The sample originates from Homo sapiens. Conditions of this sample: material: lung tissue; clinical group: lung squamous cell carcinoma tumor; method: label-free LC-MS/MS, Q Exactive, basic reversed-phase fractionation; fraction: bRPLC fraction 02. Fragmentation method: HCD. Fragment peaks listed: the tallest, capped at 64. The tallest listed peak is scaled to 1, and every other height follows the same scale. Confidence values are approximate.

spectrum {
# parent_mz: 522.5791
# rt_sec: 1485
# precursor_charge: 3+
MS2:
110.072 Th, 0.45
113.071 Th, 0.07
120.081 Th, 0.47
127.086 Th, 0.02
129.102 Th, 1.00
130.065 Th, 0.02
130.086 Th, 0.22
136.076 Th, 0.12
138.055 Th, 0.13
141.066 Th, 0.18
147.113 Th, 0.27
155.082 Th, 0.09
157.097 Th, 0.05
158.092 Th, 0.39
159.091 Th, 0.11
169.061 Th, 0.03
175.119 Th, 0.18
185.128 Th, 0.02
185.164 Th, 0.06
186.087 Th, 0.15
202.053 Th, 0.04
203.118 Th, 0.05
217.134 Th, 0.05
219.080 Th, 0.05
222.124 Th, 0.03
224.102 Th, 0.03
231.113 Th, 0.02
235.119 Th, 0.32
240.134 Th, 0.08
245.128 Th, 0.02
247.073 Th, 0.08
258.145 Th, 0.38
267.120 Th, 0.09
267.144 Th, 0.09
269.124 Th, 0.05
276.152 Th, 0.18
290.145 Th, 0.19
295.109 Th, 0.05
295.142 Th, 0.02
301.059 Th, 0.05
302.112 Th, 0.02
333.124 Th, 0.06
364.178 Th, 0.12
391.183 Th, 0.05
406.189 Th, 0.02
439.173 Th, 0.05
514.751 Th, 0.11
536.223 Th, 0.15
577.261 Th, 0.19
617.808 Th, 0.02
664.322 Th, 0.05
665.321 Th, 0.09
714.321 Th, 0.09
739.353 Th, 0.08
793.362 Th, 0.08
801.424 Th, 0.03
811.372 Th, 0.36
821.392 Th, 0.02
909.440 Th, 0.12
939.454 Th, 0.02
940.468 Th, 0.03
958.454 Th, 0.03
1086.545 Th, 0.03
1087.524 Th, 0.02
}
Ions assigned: Imm-H at 110.072, Imm-F at 120.081, y1-H2O at 129.102, y1-NH3 at 130.086, y1 at 147.113, a2 at 158.092, Imm-W at 159.091, b2-NH3 at 169.061, b2 at 186.087, internal AM(+15.99) at 219.080, internal PH at 235.119, y2-H2O at 258.145, b3-CH4SO at 269.124, y2 at 276.152, internal M(+15.99)F at 295.109, internal FF at 295.142, internal WD at 302.112, b3 at 333.124, y3 at 391.183, y6(2+) at 406.189, internal HWD at 439.173, internal PHWD at 536.223, y4 at 577.261, y5 at 714.321, y6-H2O at 793.362, y6 at 811.372, y8 at 1086.545
Possible peptides:
1. NAM(+15.99)FFKPHWDEK [99%]
Modified residues: oxidation on M3
Calculated monoisotopic mass: 1564.7133 Da
Bonds covered: 9 of 11
Protein match: Serpin H1 (SERPINH1, P50454)
Position in protein: 202-213
Neutral mass: 1564.715 Da
Order taken from the database: N1-A2, F5-K6